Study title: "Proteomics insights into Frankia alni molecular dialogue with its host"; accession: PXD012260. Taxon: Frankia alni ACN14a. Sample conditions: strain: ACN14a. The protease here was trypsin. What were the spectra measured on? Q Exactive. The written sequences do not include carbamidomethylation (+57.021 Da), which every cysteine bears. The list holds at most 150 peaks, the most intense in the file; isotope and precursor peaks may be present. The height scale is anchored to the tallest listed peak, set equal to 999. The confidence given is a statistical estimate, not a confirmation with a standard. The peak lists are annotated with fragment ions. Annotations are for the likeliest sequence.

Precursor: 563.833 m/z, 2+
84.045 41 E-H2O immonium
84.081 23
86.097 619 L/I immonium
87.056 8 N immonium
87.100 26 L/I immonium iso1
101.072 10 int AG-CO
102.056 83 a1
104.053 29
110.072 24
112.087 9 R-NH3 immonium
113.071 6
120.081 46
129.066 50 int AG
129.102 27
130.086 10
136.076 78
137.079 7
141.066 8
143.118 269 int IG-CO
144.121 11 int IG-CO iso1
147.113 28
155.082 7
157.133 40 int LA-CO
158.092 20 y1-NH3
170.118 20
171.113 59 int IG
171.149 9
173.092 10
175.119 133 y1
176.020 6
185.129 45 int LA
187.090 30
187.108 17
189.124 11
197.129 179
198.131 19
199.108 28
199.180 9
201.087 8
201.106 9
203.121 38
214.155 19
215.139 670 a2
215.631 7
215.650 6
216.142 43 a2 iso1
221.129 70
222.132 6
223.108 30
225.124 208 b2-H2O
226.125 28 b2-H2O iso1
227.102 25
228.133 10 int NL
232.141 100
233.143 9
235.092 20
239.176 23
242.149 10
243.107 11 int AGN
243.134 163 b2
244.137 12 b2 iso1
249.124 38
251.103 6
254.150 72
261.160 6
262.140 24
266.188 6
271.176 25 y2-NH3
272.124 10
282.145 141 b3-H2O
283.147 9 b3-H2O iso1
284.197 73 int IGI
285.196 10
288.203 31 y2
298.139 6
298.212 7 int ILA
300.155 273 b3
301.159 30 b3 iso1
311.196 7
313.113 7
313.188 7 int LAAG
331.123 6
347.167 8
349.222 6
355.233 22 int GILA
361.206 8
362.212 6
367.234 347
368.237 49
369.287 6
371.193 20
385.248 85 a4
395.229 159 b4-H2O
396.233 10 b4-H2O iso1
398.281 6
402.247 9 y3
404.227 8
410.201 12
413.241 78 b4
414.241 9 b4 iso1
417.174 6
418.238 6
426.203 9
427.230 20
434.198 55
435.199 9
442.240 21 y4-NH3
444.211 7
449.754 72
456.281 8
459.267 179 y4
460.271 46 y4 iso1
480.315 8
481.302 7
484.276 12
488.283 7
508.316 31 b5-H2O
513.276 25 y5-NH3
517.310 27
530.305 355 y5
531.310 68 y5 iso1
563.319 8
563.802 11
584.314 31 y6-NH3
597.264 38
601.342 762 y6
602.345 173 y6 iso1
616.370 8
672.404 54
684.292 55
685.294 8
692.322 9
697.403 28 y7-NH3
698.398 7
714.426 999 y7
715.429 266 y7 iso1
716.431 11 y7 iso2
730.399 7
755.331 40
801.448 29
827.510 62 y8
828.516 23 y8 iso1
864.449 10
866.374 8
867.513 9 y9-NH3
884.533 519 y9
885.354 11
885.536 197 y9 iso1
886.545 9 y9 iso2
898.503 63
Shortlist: {"EIGILAAGNLR": "very strong, 99%"}
Formula: C49H87N15O15
Monoisotopic mass: 1125.6506 Da
Explained intensity: 76%
Backbone bonds with an ion: 9 of 10
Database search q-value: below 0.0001
Source protein: Thiolase, lipid-transfer protein (FRAAL3848, Q0RJ24)
Organism: Frankia alni
Neutral mass: 1125.651 Da
Order not shown by the fragments: E1-I2
Looks chimeric with: TFINDTLEASYSDGR [z=3] - y2 232.141; b2 249.124; y3 347.167; y4 434.198; y5 597.264; y6 684.292; b6 692.322; y7 755.331